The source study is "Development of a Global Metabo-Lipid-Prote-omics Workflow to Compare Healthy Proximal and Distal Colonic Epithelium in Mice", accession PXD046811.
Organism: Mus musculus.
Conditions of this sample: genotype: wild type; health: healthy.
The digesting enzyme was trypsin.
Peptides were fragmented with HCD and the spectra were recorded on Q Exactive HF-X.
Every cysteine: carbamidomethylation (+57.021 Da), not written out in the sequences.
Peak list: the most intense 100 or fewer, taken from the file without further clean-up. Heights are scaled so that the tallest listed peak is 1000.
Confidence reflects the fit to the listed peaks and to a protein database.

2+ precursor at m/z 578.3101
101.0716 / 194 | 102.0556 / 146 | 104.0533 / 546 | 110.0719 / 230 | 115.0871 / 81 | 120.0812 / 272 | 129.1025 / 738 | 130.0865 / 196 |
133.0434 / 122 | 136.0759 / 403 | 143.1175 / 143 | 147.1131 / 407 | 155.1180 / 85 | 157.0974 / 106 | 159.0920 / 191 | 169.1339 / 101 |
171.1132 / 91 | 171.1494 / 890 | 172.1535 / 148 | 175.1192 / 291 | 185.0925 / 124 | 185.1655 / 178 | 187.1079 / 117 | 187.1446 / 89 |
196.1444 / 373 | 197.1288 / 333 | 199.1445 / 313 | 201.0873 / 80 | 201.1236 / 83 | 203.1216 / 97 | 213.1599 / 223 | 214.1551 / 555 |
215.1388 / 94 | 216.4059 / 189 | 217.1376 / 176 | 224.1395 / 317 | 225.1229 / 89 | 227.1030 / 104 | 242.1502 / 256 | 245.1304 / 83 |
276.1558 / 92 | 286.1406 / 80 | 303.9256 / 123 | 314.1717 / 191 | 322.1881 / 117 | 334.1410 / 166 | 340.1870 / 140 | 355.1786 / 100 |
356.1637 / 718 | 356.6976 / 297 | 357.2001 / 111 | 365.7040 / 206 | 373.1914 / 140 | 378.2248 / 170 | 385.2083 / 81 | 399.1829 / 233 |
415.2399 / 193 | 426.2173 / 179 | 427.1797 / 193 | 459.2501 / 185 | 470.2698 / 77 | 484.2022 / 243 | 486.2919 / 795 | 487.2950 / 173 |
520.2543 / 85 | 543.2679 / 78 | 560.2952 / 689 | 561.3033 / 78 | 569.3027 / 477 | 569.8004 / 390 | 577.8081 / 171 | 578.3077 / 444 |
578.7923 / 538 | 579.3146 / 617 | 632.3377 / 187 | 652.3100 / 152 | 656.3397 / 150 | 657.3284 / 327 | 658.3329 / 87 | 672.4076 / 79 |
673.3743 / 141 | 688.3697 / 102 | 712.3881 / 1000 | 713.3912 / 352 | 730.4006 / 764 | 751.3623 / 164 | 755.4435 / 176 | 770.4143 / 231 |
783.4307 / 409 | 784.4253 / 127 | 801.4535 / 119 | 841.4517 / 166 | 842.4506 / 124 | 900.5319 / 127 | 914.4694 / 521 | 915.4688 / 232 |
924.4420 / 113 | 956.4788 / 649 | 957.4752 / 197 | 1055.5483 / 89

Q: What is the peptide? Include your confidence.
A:
1) QLMAPEPLEK (prob. 99%)

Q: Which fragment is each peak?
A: 101.07: a1, 102.06: imm. E, 104.05: imm. M, 129.10: y1-18, 130.09: y1-17, 147.11: y1, 214.16: a2, 224.14: b2-18, 225.12: b2-17, 242.15: b2, 276.16: y2, 340.19: internal EPL, 355.18: b3-18, 356.16: b3-17, 356.70: y6^2, 357.20: y6^2 13C, 373.19: b3, 426.22: b4-18, 486.29: y4, 487.30: y4 13C, 569.30: precursor-18^2, 569.80: precursor-18^2 13C, 578.31: precursor^2, 652.31: b6-18, 712.39: y6, 713.39: y6 13C, 783.43: y7, 914.47: y8, 915.47: y8 13C